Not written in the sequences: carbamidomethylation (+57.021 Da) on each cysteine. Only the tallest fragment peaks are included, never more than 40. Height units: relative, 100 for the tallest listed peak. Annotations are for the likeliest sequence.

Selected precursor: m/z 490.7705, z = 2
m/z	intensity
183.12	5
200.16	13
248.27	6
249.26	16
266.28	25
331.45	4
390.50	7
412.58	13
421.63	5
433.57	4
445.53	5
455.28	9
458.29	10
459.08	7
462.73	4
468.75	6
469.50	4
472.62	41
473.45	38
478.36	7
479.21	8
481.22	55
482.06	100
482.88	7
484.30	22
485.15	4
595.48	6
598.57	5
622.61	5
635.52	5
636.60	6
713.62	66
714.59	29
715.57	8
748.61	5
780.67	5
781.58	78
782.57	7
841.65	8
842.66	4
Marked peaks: 266.28 = y_2 +LK[Label:13C(6)], 595.48 = y_5 +TEV, 781.58 = y_7 +GE, 455.28 = y_8²⁺ +Q, 200.16 = b_2 +AQ, 249.26 = y_2-NH3, 183.12 = b_2-NH3, 482.06 = precursor-H2O²⁺, 782.57 = y_7 13C
Proposed peptide: AQGETEVLK[Label:13C(6)]
Confidence: firm, 98%
Other contenders: none found
Modifications: a heavy SILAC label on K9
Chemical formula: C35[13C]6H71N11O16
Theoretical neutral mass: 979.5282 Da
Bond coverage: 4 of 8
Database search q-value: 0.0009
From protein: Ribosome biogenesis protein NSA2 homolog (NSA2, O95478)
Location: 126-134
Precursor neutral mass: 979.526 Da
Residues the ladder does not order: G3-E4, T5-V7, L8-K9

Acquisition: The sample originates from Homo sapiens. The sample: strain: HCT116; material: cells; treatment: anti-FLAG immunoprecipitation (iChIP of p16INK4A locus). Protease for the digest: trypsin. Measured on LTQ Orbitrap Velos (CID). Fragment masses are of low resolution, good to about 0.5 m/z.